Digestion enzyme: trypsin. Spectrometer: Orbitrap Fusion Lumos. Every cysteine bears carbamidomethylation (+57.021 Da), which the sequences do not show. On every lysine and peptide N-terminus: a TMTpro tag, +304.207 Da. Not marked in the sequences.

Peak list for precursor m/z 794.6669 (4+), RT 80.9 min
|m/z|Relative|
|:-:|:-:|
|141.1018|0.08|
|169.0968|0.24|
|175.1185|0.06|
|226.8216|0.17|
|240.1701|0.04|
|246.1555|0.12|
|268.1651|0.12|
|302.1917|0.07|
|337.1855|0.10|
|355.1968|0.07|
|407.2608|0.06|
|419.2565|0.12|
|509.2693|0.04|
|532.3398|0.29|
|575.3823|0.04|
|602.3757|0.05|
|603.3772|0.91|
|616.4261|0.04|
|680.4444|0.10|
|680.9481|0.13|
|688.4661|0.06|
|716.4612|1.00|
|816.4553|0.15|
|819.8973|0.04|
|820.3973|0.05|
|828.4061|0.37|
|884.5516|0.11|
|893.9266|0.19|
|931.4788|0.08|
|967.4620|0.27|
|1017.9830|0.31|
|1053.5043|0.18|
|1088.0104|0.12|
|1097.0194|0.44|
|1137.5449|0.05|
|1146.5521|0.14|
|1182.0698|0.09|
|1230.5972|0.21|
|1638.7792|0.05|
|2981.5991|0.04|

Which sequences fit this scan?
#1 NLAIPAVSATFMPNNQRDDQVTLEAR - 99%

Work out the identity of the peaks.
b4: 716.4612
b3: 603.3772
y19++: 1097.0194
y14++: 828.4061
y17++: 1017.9830
b2: 532.3398
y16++: 967.4620
internal PA: 169.0968
y22++: 1230.5972
y15++: 893.9266
y18++: 1053.5043
y7: 816.4553
y20++: 1146.5521
y19-H2O++: 1088.0104
internal PAV: 268.1651
y2: 246.1555
b1: 419.2565
b6: 884.5516
y21++: 1182.0698
internal PA-CO: 141.1018
y8: 931.4788
internal PAVS: 355.1968
a4: 688.4661
y1: 175.1185
y14-NH3++ M+1: 820.3973
y14-NH3: 1638.7792
y20-H2O++: 1137.5449
y14-NH3++: 819.8973
a3: 575.3823

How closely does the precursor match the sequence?
Calculated m/z 794.6677 implies an error of -1.0 ppm.

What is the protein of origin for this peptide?
NADH dehydrogenase I chain G (nuoG, Q6MIR8), residues 467 to 492.

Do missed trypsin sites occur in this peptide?
Missed sites: 1, after R17.

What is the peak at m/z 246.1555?
m/z 246.1555 represents y2, namely the last 2 residues (AR), charge 1+.